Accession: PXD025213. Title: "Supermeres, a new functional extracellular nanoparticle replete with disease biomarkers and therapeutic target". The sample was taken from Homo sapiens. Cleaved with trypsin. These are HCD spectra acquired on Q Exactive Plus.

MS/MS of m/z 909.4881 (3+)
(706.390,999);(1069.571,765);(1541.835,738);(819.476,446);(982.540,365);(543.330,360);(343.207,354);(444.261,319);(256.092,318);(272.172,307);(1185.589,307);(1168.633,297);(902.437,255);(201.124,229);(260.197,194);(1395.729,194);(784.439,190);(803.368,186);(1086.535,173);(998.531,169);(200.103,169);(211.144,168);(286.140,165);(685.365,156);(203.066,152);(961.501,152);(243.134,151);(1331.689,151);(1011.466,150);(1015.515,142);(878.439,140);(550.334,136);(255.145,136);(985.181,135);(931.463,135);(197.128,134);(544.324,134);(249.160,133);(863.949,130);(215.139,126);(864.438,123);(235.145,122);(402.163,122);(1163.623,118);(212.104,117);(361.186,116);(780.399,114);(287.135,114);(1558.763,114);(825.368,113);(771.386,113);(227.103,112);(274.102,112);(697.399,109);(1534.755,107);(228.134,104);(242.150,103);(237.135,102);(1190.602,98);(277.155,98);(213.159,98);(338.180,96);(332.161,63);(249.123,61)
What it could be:
1. DSAQSFLTVHVPLYVSYIYVTAPR - high, 90%
Matched intensity: 68%; From protein: Extracellular matrix organizing protein FRAS1 (FRAS1, Q86XX4); Protein's organism: Homo sapiens; Measured neutral mass: 2725.442 Da; Order taken from the database: D1-S2, S5-H10, P12-L13, P23-R24
Interpreted peaks: 197.128 internal VP | 200.103 internal AQ | 201.124 internal TV | 203.066 b2+ | 211.144 internal PL | 215.139 internal LT | 237.135 internal VH | 249.160 internal LY-CO | 255.145 y2-NH3+ | 256.092 b3-H2O+ | 272.172 y2+ | 274.102 b3+ | 277.155 internal LY | 287.135 internal SAQ | 338.180 internal TVH | 343.207 y3+ | 402.163 b4+ | 444.261 y4+ | 543.330 y5+ | 706.390 y6+ | 771.386 b14-NH3++ | 819.476 y7+ | 863.949 b16-H2O++ | 864.438 b16-NH3++ | 931.463 b9-H2O+ | 982.540 y8+ | 1069.571 y9+ | 1086.535 b10+ | 1168.633 y10+ | 1185.589 b11+ | 1331.689 y11+ | 1395.729 b13+ | 1541.835 y13+ | 1558.763 b14+